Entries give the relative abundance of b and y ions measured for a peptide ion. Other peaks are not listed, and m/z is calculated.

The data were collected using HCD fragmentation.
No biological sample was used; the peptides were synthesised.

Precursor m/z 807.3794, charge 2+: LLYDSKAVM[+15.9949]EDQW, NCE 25
(205.0972, 39%) y1|(227.1754, 100%) b2|(333.1557, 26%) y2|(390.2387, 11%) b3|(448.1827, 7%) y3|(505.2657, 12%) b4|
(577.2253, 6%) y4|(583.7917, 3%) b10²⁺|(641.3052, 16%) b11²⁺|(694.2953, 10%) y11²⁺|(705.3345, 14%) b12²⁺|(720.3926, 9%) b6|
(724.2607, 16%) y5|(750.8374, 2%) y12²⁺|(791.4298, 16%) b7|(823.3291, 3%) y6|(890.4982, 33%) b8|(894.3662, 3%) y7|
(1022.4612, 3%) y8|(1037.5336, 14%) b9|(1109.4932, 12%) y9|(1166.5762, 10%) b10|(1224.5201, 13%) y10|(1281.6031, 26%) b11|
(1387.5835, 34%) y11|(1409.6617, 16%) b12|(1500.6675, 2%) y12

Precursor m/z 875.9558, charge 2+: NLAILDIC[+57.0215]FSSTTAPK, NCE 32
(147.1128, 3%) y1|(228.1343, 96%) b2|(244.1656, 25%) y2|(299.1714, 100%) b3|(315.2027, 10%) y3|(412.2554, 9%) b4|
(416.2504, 12%) y4|(517.2980, 4%) y5|(604.3301, 4%) y6|(691.3621, 4%) y7|(838.4305, 8%) y8|(998.4612, 12%) y9|
(1111.5452, 8%) y10|(1226.5721, 16%) y11|(1339.6562, 16%) y12|(1452.7402, 5%) y13|(1523.7775, 6%) y14

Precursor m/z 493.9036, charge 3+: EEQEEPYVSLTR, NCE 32
(175.1190, 20%) y1|(259.0925, 8%) b2|(276.1666, 3%) y2|(387.1510, 15%) b3|(389.2507, 13%) y3|(418.2372, 6%) y7²⁺|
(476.2827, 100%) y4|(516.1936, 5%) b4|(575.3511, 49%) y5|(645.2362, 18%) b5|(738.4145, 12%) y6|(742.2890, 12%) b6|
(835.4672, 6%) y7|(905.3523, 9%) b7

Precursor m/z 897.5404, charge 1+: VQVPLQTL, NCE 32
(132.1019, 8%) y1|(228.1343, 56%) b2|(233.1496, 2%) y2|(327.2027, 17%) b3|(361.2082, 22%) y3|(424.2554, 5%) b4|
(474.2922, 4%) y4|(537.3395, 4%) b5|(571.3450, 100%) y5|(665.3981, 5%) b6|(670.4134, 17%) y6|(766.4457, 3%) b7

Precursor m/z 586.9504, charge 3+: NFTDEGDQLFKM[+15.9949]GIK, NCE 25
(147.1128, 3%) y1|(262.1186, 14%) b2|(317.2183, 1%) y3|(363.1663, 2%) b3|(464.2537, 2%) y4|(490.7835, 3%) y8²⁺|
(548.2970, 1%) y9²⁺|(576.8077, 13%) y10²⁺|(592.3487, 2%) y5|(641.3290, 14%) y11²⁺|(698.8425, 33%) y12²⁺|(739.4171, 3%) y6|
(749.3663, 100%) y13²⁺|(822.9005, 6%) y14²⁺|(852.5012, 1%) y7

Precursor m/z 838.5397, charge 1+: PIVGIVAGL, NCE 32
(189.1234, 2%) y2|(211.1441, 44%) b2|(260.1605, 5%) y3|(310.2125, 33%) b3|(359.2289, 3%) y4|(367.2340, 100%) b4|
(480.3181, 75%) b5|(579.3865, 36%) b6|(628.4028, 4%) y7|(650.4236, 12%) b7|(707.4450, 4%) b8

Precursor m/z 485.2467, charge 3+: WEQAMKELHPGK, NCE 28
(147.1128, 12%) y1|(204.1343, 11%) y2|(219.6266, 2%) y4²⁺|(276.1686, 8%) y5²⁺|(301.1870, 100%) y3|(316.1292, 19%) b2|
(340.6899, 2%) y6²⁺|(404.7374, 4%) y7²⁺|(438.2459, 13%) y4|(444.1878, 5%) b3|(470.2577, 6%) y8²⁺|(505.7762, 20%) y9²⁺|
(515.2249, 4%) b4|(551.3300, 10%) y5|(569.8055, 35%) y10²⁺|(577.2766, 6%) b9²⁺|(634.3268, 81%) y11²⁺|(654.3137, 7%) b11²⁺|
(680.3726, 21%) y6|(808.4676, 8%) y7|(903.4029, 2%) b7|(939.5081, 6%) y8|(1010.5452, 6%) y9

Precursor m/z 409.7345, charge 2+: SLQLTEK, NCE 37
(147.1128, 83%) y1|(201.1234, 34%) b2|(276.1554, 44%) y2|(329.1819, 7%) b3|(377.2031, 100%) y3|(490.2871, 40%) y4|
(618.3457, 30%) y5|(731.4298, 4%) y6

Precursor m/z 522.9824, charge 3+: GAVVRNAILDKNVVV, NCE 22
(118.0863, 25%) y1|(129.0659, 1%) b2|(217.1547, 5%) y2|(228.1343, 2%) b3|(334.6956, 11%) b7²⁺|(391.2376, 8%) b8²⁺|
(393.7396, 3%) y7²⁺|(447.7796, 2%) b9²⁺|(483.3038, 2%) b5|(569.3406, 4%) b11²⁺|(597.3467, 1%) b6|(620.8723, 2%) y11²⁺|
(626.3621, 19%) b12²⁺|(668.3839, 17%) b7|(670.4064, 12%) y12²⁺|(673.3879, 8%) y6|(675.8962, 100%) b13²⁺|(719.9407, 8%) y13²⁺|
(725.4304, 38%) b14²⁺|(781.4679, 16%) b8|(786.4720, 19%) y7|(894.5519, 6%) b9|(1009.5789, 5%) b10

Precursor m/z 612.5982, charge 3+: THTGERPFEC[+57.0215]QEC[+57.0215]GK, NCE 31
(147.1128, 12%) y1|(204.1343, 12%) y2|(239.1139, 55%) b2|(340.1616, 5%) b3|(364.1649, 15%) y3|(493.2075, 3%) y4|
(577.7339, 2%) y9²⁺|(608.2642, 2%) b10²⁺|(621.2661, 2%) y5|(655.7844, 4%) y10²⁺|(672.2935, 2%) b11²⁺|(720.3057, 1%) y11²⁺|
(736.8148, 4%) b12²⁺|(748.8165, 34%) y12²⁺|(781.2968, 6%) y6|(799.3403, 100%) y13²⁺|(867.8698, 2%) y14²⁺|(910.3394, 2%) y7|
(1154.4604, 4%) y9

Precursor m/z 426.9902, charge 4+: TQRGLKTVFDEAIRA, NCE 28
(215.6423, 8%) y4²⁺|(230.1135, 5%) b2|(246.1561, 31%) y2|(342.7112, 3%) b6²⁺|(359.2401, 100%) y3|(382.8804, 8%) b10³⁺|
(386.2146, 4%) b3|(393.2350, 7%) b7²⁺|(421.5750, 3%) y11³⁺|(430.2773, 98%) y4|(442.7693, 29%) b8²⁺|(516.3035, 15%) b9²⁺|
(556.3202, 19%) b5|(559.3198, 33%) y5|(573.8170, 70%) b10²⁺|(638.3383, 16%) b11²⁺|(674.3468, 15%) y6|(684.4152, 11%) b6|
(785.4628, 4%) b7